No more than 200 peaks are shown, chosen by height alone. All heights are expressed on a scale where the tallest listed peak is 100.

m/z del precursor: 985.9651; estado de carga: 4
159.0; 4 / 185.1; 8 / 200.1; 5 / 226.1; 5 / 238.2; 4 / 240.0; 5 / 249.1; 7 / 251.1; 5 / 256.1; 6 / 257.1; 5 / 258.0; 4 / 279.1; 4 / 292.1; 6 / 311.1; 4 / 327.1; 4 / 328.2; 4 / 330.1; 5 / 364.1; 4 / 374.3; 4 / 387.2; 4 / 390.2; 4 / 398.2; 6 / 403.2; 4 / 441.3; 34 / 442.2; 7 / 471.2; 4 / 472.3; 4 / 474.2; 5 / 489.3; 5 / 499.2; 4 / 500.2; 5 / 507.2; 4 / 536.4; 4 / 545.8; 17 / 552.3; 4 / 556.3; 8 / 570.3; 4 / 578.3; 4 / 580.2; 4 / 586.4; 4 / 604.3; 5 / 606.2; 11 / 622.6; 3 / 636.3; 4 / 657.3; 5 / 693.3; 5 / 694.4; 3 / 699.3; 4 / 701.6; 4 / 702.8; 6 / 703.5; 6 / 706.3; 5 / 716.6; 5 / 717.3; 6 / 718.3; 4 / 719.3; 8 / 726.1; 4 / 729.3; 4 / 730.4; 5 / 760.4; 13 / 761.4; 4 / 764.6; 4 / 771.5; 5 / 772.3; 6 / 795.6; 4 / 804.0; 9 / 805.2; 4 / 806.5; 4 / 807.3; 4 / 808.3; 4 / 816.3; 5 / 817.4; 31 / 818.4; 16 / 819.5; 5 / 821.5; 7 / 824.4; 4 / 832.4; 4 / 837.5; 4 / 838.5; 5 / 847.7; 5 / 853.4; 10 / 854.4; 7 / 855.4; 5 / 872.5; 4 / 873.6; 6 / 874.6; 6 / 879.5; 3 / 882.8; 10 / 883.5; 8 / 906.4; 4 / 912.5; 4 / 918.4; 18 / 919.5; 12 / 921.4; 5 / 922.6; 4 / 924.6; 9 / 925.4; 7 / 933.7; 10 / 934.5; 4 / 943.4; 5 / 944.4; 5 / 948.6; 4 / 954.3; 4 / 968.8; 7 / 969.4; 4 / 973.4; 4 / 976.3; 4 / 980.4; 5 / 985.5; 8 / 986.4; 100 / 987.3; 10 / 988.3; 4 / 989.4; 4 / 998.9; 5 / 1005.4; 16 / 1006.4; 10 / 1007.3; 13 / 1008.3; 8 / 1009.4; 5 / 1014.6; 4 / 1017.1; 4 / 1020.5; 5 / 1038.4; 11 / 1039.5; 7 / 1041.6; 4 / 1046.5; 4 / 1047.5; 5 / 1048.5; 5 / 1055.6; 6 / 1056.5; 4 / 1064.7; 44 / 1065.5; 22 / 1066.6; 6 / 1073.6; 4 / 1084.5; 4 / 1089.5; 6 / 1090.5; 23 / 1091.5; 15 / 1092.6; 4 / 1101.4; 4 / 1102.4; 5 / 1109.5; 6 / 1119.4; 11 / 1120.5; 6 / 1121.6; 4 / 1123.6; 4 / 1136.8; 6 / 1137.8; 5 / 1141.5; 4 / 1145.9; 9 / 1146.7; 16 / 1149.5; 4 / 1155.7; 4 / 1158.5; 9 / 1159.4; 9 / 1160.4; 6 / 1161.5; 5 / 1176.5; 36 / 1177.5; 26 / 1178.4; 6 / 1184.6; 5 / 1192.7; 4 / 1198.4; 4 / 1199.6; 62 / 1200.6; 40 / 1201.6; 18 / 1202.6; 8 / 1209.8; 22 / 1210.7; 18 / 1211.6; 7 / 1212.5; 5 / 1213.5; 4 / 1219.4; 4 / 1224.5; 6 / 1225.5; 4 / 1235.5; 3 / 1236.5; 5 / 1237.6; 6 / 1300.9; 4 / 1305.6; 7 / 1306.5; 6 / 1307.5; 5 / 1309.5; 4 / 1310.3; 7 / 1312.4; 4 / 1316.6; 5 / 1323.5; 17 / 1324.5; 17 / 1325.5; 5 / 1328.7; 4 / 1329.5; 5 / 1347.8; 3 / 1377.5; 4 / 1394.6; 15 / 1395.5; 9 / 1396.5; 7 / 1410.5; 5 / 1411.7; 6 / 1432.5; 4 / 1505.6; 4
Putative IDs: {"TK(+8)K(+8)PGAGDTAFPGTGGFSATFDYQQAFGNSTGGFDGQAR(+10)": "almost certain"}
PTMs: a heavy SILAC label on K2, a heavy SILAC label on K3 and a heavy SILAC label on R39
Backbone bonds with an ion: 23 of 38
Protein match: RNA-binding protein 14 (RBM14, Q96PK6)
Observed mass: 3939.831 Da
Order not fixed by the main ion series: T1-K3, G5-D8, P12-F17, S18-A19, F21-D22, Y23-Q24, G33-F34, G36-Q37
Peak identities: y1 185.1; y2 256.1; b3 374.3; y4 441.3; y4 iso1 442.2; b4 471.2; b11++ 545.8; y5 556.3; y7 760.4; y7 iso1 761.4; b8 771.5; b17++ 804.0; y8 817.4; y8 iso1 818.4; b9 872.5; y9 918.4; y9 iso1 919.5; b20-H2O++ 924.6; b20++ 933.7; b10 943.4; y10 1005.4; y10 iso1 1006.4; y19++ 1038.4; b22++ 1064.7; y20++ 1089.5; b11 1090.5; b11 iso1 1091.5; y11-H2O 1101.4; y11-NH3 1102.4; y11 1119.4; y11 iso1 1120.5; y12-H2O 1158.5; y12 1176.5; y12 iso1 1177.5; b24++ 1209.8; y13 1323.5; y13 iso1 1324.5; b14-NH3 1328.7; y14 1394.6; y14 iso1 1395.5; b28++ 1411.7

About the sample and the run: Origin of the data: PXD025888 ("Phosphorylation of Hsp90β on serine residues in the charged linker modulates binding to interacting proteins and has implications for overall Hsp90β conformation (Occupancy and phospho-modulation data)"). Sample from Homo sapiens. The instrument was Orbitrap Fusion. Low-resolution MS/MS; allow 0.5 m/z on fragment masses.